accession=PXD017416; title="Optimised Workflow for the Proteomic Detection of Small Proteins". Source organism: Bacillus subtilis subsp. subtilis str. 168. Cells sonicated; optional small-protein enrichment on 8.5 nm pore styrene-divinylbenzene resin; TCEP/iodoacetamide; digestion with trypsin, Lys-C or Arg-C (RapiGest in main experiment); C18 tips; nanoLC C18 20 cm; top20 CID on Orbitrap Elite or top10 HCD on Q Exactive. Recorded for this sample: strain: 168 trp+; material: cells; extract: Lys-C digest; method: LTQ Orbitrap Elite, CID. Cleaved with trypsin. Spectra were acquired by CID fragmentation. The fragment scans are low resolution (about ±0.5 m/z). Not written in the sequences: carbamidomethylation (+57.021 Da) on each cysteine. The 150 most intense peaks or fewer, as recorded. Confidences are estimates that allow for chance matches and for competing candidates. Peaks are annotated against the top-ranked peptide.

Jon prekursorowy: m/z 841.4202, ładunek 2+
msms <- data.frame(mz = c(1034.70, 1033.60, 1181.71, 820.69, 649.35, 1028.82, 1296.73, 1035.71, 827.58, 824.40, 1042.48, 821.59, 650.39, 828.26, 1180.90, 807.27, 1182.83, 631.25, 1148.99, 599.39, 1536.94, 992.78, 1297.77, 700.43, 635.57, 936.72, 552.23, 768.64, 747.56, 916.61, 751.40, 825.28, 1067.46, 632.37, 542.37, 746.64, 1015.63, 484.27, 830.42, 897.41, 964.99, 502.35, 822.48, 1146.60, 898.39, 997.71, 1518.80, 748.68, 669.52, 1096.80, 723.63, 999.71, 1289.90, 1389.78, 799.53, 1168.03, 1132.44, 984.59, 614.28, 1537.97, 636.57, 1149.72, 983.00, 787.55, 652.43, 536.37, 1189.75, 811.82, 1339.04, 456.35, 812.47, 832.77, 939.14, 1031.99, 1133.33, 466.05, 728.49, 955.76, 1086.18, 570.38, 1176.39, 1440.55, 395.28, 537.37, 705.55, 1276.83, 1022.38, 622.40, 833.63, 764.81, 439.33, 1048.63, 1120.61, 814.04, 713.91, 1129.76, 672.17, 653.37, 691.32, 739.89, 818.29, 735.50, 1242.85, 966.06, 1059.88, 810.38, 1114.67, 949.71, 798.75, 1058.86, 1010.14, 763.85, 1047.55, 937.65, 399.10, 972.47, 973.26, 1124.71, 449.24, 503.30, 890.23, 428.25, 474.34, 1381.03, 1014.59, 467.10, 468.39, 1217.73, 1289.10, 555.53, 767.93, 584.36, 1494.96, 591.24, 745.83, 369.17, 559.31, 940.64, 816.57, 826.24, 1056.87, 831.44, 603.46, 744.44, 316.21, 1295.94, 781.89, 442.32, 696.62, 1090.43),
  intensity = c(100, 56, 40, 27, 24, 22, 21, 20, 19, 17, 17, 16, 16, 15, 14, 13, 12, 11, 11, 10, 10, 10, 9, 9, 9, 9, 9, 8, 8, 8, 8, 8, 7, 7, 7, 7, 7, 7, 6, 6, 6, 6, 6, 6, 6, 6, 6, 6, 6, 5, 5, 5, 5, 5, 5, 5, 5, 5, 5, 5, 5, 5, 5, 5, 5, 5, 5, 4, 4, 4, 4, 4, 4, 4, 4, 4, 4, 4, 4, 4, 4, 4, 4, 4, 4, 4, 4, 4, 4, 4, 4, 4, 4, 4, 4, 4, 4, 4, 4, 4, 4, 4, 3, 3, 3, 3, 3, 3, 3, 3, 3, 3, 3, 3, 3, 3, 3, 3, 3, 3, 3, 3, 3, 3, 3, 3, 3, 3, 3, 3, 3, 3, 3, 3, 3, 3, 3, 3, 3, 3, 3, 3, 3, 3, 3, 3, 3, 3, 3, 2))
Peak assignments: 536.37 is y4+ | 635.57 is y5+ | 821.59 is y7+ | 936.72 is y8+ | 1033.60 is y9+ | 1180.90 is y10+ | 502.35 is b5+ | 649.35 is b6+ | 1047.55 is b10+ | 1146.60 is b11+ | 1015.63 is y9-H2O+ | 369.17 is b4-H2O+ | 484.27 is b5-H2O+ | 631.25 is b6-H2O+ | 728.49 is b7-H2O+ | 474.34 is a5+ | 822.48 is y7+ M+1 | 937.65 is y8+ M+1
Top candidate: GESLDFPDSVVELFK 0.99
Modifications: none
Elemental formula: C77H116N16O26
Mass error: +0.7 ppm
Intensity explained: 18%
Cleavages seen: 6 of 14
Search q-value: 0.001
Source protein: Pyruvate carboxylase (pyc, Q9KWU4)
Taxon: Bacillus subtilis